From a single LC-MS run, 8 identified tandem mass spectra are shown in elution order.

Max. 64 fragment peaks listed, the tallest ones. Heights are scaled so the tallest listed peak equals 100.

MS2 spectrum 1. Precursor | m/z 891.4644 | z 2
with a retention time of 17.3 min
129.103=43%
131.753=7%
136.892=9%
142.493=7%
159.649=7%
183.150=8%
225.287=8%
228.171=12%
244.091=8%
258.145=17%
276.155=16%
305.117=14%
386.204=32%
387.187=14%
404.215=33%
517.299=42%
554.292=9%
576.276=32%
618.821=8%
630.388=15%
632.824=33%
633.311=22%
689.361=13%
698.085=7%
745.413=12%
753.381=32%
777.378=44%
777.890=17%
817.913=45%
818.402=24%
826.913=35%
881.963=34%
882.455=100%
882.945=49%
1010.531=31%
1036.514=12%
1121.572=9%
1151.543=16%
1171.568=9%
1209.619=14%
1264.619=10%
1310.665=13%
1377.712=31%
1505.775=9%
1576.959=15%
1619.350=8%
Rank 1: KVNETAQGAHDIIQEK with an M+1 precursor 0.99
Calculated monoisotopic mass: 1779.9115 Da
Protein: Uncharacterized protein (PSYICH_LOCUS7382, A0A9P0GE83)
Peak labels:
m/z 276.155: y2+
m/z 404.215: y3+
m/z 517.299: y4+
m/z 630.388: y5+
m/z 745.413: y6+
m/z 882.455: y7+
m/z 1010.531: y9+
m/z 1209.619: y11+
m/z 1310.665: y12+
m/z 777.378: y14++
m/z 826.913: y15++
m/z 228.171: b2+
m/z 1036.514: b10+
m/z 1151.543: b11+
m/z 576.276: b11++
m/z 1264.619: b12+
m/z 632.824: b12++
m/z 1377.712: b13+
m/z 689.361: b13++
m/z 1505.775: b14+
m/z 753.381: b14++
m/z 817.913: b15++
m/z 129.103: y1-H2O+
m/z 258.145: y2-H2O+
m/z 386.204: y3-H2O+
m/z 387.187: y3-NH3+
m/z 1121.572: y10-NH3+
m/z 818.402: y15-NH3++
m/z 554.292: b5-H2O+
m/z 881.963: p-H2O++
m/z 244.091: internal-NE

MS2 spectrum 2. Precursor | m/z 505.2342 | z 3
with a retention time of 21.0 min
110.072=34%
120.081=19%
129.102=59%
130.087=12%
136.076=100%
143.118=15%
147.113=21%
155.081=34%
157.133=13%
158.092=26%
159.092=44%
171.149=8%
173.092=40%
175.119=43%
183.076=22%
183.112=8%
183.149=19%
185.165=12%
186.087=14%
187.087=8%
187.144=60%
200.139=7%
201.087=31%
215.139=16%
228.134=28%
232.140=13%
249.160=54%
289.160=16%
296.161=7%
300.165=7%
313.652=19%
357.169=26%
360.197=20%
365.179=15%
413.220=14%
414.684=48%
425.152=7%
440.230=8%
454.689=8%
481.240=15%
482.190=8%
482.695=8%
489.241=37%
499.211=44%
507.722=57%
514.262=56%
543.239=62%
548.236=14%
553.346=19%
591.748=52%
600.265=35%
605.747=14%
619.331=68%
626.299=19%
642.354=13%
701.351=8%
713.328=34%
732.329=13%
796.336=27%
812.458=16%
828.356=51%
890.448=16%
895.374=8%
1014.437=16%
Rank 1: EALNAWDSHEQGR with an M+1 precursor 0.99
Calculated monoisotopic mass: 1511.6753 Da
Protein: 4-alpha-glucanotransferase (PSYICH_LOCUS3778, A0A9P0G975)
Peak labels:
m/z 175.119: y1+
m/z 232.140: y2+
m/z 360.197: y3+
m/z 489.241: y4+
m/z 626.299: y5+
m/z 313.652: y5++
m/z 713.328: y6+
m/z 357.169: y6++
m/z 828.356: y7+
m/z 414.684: y7++
m/z 1014.437: y8+
m/z 507.722: y8++
m/z 543.239: y9++
m/z 600.265: y10++
m/z 201.087: b2+
m/z 158.092: y1-NH3+
m/z 499.211: y8-NH3++
m/z 591.748: y10-NH3++
m/z 183.076: b2-H2O+
m/z 296.161: b3-H2O+
m/z 481.240: b5-H2O+
m/z 173.092: a2+
m/z 186.087: internal-NA
m/z 200.139: internal-LN-CO
m/z 228.134: internal-LN
m/z 110.072: imm(H)
m/z 159.092: imm(W)

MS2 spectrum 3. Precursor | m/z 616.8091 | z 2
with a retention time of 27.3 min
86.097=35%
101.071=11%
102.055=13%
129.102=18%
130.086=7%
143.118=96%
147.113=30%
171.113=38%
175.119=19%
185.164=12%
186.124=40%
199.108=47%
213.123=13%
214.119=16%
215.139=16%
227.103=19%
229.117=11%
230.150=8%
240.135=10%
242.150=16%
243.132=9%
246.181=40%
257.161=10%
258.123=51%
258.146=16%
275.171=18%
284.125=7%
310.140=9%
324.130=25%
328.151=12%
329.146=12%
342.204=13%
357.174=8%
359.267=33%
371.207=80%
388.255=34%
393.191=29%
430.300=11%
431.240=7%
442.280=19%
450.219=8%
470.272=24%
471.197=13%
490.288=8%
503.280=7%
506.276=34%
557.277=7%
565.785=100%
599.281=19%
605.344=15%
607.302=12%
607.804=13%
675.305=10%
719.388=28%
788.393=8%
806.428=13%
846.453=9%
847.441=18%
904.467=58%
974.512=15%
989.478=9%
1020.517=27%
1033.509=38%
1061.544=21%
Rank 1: TPEGQNVLSMR with an M+1 precursor 0.99
Calculated monoisotopic mass: 1230.6027 Da
Protein: Dolichyl-diphosphooligosaccharide--protein glycosyltransferase subunit 1 (PSYICH_LOCUS916, A0A9P0G5B7)
Peak labels:
m/z 175.119: y1+
m/z 393.191: y3+
m/z 506.276: y4+
m/z 605.344: y5+
m/z 719.388: y6+
m/z 847.441: y7+
m/z 904.467: y8+
m/z 1033.509: y9+
m/z 565.785: y10++
m/z 199.108: b2+
m/z 328.151: b3+
m/z 557.277: y10-NH3++
m/z 310.140: b3-H2O+
m/z 171.113: a2+
m/z 607.302: p-H2O++
m/z 284.125: internal-PEG
m/z 86.097: imm(L/I)
m/z 101.071: imm(Q)
m/z 102.055: imm(E)
m/z 607.804: p-H2O++ 13C

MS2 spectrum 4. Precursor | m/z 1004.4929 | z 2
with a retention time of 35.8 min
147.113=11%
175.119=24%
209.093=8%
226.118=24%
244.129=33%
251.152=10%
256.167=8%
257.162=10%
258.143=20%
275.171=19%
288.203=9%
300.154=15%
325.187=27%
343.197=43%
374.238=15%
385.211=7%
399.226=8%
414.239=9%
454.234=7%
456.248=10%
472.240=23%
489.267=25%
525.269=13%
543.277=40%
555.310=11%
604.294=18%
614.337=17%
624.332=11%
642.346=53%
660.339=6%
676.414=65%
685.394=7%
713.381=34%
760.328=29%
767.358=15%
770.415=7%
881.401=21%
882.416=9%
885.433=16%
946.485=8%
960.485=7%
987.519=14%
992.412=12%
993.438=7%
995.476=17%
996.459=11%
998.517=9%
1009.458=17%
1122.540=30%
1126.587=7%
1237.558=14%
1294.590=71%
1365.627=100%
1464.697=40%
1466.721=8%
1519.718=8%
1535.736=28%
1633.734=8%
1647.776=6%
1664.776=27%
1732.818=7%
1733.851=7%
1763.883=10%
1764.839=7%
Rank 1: DKVEAVAGDIQNYDDVQK with an M+1 precursor 0.99
Calculated monoisotopic mass: 2005.9593 Da
Protein: NAD(P)-binding domain-containing protein (PSYICH_LOCUS11810, A0A9P0D575)
Peak labels:
m/z 147.113: y1+
m/z 275.171: y2+
m/z 374.238: y3+
m/z 489.267: y4+
m/z 604.294: y5+
m/z 767.358: y6+
m/z 881.401: y7+
m/z 1009.458: y8+
m/z 1122.540: y9+
m/z 1237.558: y10+
m/z 1294.590: y11+
m/z 1365.627: y12+
m/z 1464.697: y13+
m/z 1535.736: y14+
m/z 1664.776: y15+
m/z 244.129: b2+
m/z 343.197: b3+
m/z 472.240: b4+
m/z 543.277: b5+
m/z 642.346: b6+
m/z 713.381: b7+
m/z 885.433: b9+
m/z 998.517: b10+
m/z 1633.734: b15+
m/z 257.162: y2-H2O+
m/z 258.143: y2-NH3+
m/z 226.118: b2-H2O+
m/z 325.187: b3-H2O+
m/z 454.234: b4-H2O+
m/z 525.269: b5-H2O+
m/z 624.332: b6-H2O+
m/z 995.476: p-NH3++
m/z 300.154: internal-VEA
m/z 399.226: internal-VEAV

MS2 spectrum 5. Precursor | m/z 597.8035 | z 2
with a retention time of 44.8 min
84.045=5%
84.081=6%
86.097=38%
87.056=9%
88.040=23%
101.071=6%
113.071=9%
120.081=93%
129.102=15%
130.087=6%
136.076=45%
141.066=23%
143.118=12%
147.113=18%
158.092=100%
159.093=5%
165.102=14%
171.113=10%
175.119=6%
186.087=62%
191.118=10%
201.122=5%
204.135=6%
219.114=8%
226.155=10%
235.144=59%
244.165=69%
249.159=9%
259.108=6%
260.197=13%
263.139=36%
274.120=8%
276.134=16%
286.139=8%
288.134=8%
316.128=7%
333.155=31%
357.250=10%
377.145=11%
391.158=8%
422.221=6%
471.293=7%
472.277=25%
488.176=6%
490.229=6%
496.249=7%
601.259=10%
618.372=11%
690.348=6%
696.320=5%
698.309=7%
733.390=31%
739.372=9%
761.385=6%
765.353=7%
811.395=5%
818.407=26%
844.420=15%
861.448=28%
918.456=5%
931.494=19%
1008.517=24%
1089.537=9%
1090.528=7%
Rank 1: NAFQDFNLPK with an M+1 precursor 0.99
Calculated monoisotopic mass: 1192.5877 Da
Peak labels:
m/z 147.113: y1+
m/z 244.165: y2+
m/z 357.250: y3+
m/z 471.293: y4+
m/z 733.390: y6+
m/z 861.448: y7+
m/z 1008.517: y8+
m/z 186.087: b2+
m/z 333.155: b3+
m/z 129.102: y1-H2O+
m/z 130.087: y1-NH3+
m/z 226.155: y2-H2O+
m/z 844.420: y7-NH3+
m/z 422.221: y7-H2O++
m/z 496.249: y8-NH3++
m/z 316.128: b3-NH3+
m/z 87.056: a1+
m/z 158.092: a2+
m/z 191.118: internal-AF-CO
m/z 219.114: internal-AF
m/z 276.134: internal-FQ
m/z 377.145: internal-DFN
m/z 391.158: internal-FQD
m/z 490.229: internal-DFNL
m/z 84.045: imm(Q-NH3)
m/z 84.081: imm(K-NH3)
m/z 86.097: imm(L/I)
m/z 88.040: imm(D)
m/z 101.071: imm(Q)
m/z 120.081: imm(F)

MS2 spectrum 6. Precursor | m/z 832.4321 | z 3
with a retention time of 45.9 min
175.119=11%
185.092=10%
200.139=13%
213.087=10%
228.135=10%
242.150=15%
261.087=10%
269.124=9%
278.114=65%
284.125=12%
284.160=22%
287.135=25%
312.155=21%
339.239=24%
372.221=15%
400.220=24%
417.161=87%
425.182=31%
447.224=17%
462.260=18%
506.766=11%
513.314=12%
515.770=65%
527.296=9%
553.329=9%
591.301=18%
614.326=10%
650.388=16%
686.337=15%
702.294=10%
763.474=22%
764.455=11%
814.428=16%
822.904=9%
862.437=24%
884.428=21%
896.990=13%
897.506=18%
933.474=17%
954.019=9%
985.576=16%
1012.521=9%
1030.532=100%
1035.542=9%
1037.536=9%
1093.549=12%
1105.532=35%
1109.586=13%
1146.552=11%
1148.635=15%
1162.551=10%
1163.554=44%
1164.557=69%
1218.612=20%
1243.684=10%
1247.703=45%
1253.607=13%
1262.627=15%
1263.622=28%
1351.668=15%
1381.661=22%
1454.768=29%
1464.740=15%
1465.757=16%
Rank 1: YNFYNPLKPDVLPASFDTHKK with an M+1 precursor 0.99
Calculated monoisotopic mass: 2493.2692 Da
Protein: PDZ and LIM domain protein Zasp (PSYICH_LOCUS8488, A0A9P0CZ39)
Peak labels:
m/z 513.314: y4+
m/z 862.437: y7+
m/z 933.474: y8+
m/z 1030.532: y9+
m/z 515.770: y9++
m/z 1454.768: y13+
m/z 896.990: y16++
m/z 954.019: y17++
m/z 1035.542: y18++
m/z 278.114: b2+
m/z 425.182: b3+
m/z 702.294: b5+
m/z 1351.668: b11+
m/z 1464.740: b12+
m/z 1012.521: y9-H2O+
m/z 506.766: y9-H2O++
m/z 261.087: b2-NH3+
m/z 312.155: internal-PDV
m/z 339.239: internal-PLK
m/z 650.388: internal-PLKPDV

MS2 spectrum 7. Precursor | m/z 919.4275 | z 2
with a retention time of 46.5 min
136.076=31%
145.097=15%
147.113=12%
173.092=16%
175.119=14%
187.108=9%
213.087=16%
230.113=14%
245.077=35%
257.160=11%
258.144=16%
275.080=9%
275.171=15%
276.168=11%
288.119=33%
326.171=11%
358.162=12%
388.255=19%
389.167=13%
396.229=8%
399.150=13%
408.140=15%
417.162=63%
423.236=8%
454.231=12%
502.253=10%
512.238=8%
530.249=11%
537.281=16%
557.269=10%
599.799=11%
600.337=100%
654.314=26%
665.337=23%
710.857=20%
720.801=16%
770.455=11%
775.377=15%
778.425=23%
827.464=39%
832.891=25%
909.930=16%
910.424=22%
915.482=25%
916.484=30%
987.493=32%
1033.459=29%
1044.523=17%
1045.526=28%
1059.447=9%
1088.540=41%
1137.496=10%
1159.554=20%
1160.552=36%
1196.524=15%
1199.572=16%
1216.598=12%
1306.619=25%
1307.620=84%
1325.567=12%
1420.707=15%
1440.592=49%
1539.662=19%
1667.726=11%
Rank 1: TADEIFDEHLQNFTR with an M+2 precursor 0.90
Calculated monoisotopic mass: 1834.8486 Da
Protein: Endophilin-A (PSYICH_LOCUS9731, A0A9P0GBG8)
Peak labels:
m/z 175.119: y1+
m/z 276.168: y2+
m/z 423.236: y3+
m/z 537.281: y4+
m/z 665.337: y5+
m/z 778.425: y6+
m/z 915.482: y7+
m/z 1044.523: y8+
m/z 1159.554: y9+
m/z 1306.619: y10+
m/z 173.092: b2+
m/z 288.119: b3+
m/z 417.162: b4+
m/z 530.249: b5+
m/z 399.150: b4-H2O+
m/z 512.238: b5-H2O+
m/z 145.097: a2+
m/z 389.167: a4+
m/z 502.253: a5+
m/z 909.930: p-NH3++
m/z 358.162: internal-DEI
m/z 910.424: p-NH3++ 13C
m/z 916.484: y7+ 13C
m/z 1045.526: y8+ 13C
m/z 1160.552: y9+ 13C
m/z 1307.620: y10+ 13C

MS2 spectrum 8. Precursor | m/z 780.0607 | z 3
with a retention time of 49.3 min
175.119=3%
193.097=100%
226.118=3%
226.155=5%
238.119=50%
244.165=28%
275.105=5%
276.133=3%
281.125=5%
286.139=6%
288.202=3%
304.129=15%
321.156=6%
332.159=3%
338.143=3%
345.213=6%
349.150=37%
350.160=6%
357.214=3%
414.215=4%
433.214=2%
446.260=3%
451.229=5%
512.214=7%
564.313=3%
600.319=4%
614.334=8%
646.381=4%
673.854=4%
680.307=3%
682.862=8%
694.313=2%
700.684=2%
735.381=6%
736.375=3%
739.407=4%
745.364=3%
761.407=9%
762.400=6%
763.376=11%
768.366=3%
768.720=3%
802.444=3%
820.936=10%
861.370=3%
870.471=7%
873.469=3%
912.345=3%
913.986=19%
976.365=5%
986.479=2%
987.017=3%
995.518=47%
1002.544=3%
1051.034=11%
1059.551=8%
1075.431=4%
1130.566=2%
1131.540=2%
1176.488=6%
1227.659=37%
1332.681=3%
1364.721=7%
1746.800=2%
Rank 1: [Carbamidomethyl]-YQYSVYLHPQEAGVSLTTPK 0.85; anything else 0.15
Calculated monoisotopic mass: 2337.1641 Da
Protein: Apolipophorin (PSYICH_LOCUS3168, A0A9P0CET2)
Peak labels:
m/z 244.165: y2+
m/z 345.213: y3+
m/z 446.260: y4+
m/z 646.381: y6+
m/z 1002.544: y10+
m/z 1227.659: y12+
m/z 614.334: y12++
m/z 1364.721: y13+
m/z 682.862: y13++
m/z 739.407: y14++
m/z 820.936: y15++
m/z 870.471: y16++
m/z 913.986: y17++
m/z 995.518: y18++
m/z 1059.551: y19++
m/z 349.150: b2+
m/z 512.214: b3+
m/z 861.370: b6+
m/z 226.155: y2-H2O+
m/z 673.854: y13-H2O++
m/z 1051.034: y19-NH3++
m/z 680.307: b5-H2O+
m/z 193.097: a1+
m/z 321.156: a2+
m/z 226.118: internal-PQ
m/z 357.214: internal-GVSL
m/z 414.215: internal-YLH

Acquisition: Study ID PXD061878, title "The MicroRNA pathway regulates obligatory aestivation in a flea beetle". Biological source: Psylliodes chrysocephalus. Recorded for this sample: material: whole body, adult females (pool of 4). Proteins were proteolysed with trypsin. Instrument used: Q Exactive. Fragmentation used: HCD.